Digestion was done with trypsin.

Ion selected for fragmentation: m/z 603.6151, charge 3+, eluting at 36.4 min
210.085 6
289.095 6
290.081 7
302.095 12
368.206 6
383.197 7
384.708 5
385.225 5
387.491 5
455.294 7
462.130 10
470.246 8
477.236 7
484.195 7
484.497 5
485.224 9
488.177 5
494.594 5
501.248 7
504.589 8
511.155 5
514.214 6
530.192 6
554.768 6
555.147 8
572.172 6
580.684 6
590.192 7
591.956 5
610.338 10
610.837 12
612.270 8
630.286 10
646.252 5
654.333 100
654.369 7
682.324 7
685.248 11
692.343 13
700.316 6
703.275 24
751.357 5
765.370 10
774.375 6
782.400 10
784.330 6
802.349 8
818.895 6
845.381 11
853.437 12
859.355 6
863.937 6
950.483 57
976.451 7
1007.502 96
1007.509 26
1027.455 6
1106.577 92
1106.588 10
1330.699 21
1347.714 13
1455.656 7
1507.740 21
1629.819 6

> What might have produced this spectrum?
GDEC[+57.0215]QLVGPAQPSHWK (confidence 0.99)

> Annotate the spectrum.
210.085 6 ?
289.095 6 internal C[+57.0215]Q
290.081 7 internal EC[+57.0215]
302.095 12 b3
368.206 6 ?
383.197 7 ?
384.708 5 ?
385.225 5 ?
387.491 5 ?
455.294 7 ?
462.130 10 b4
470.246 8 y3
477.236 7 ?
484.195 7 ?
484.497 5 ?
485.224 9 ?
488.177 5 ?
494.594 5 ?
501.248 7 internal C[+57.0215]QLV
504.589 8 ?
511.155 5 ?
514.214 6 ?
530.192 6 ?
554.768 6 ?
555.147 8 ?
572.172 6 b5-H2O
580.684 6 ?
590.192 7 b5
591.956 5 ?
610.338 10 y11²⁺
610.837 12 y11²⁺ M+1
612.270 8 ?
630.286 10 ?
646.252 5 ?
654.333 100 y5
654.369 7 ?
682.324 7 ?
685.248 11 b6-H2O
692.343 13 ?
700.316 6 ?
703.275 24 b6
751.357 5 ?
765.370 10 y6-NH3
774.375 6 ?
782.400 10 y6
784.330 6 b7-H2O
802.349 8 b7
818.895 6 y14²⁺
845.381 11 ?
853.437 12 y7
859.355 6 b8
863.937 6 ?
950.483 57 y8
976.451 7 ?
1007.502 96 ?
1007.509 26 y9
1027.455 6 b10
1106.577 92 y10
1106.588 10 ?
1330.699 21 y12-NH3
1347.714 13 y12
1455.656 7 ?
1507.740 21 y13
1629.819 6 ?

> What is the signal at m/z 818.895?
m/z 818.895 represents y14²⁺, namely the last 14 residues (ECQLVGPAQPSHWK), charge 2+.

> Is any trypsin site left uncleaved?
None were missed.

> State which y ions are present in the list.
y3, y5, y6, y7, y8, y9, y10, y11, y12, y13 and y14.

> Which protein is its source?
Plectin (PLEC, Q15149), residues 962 to 977.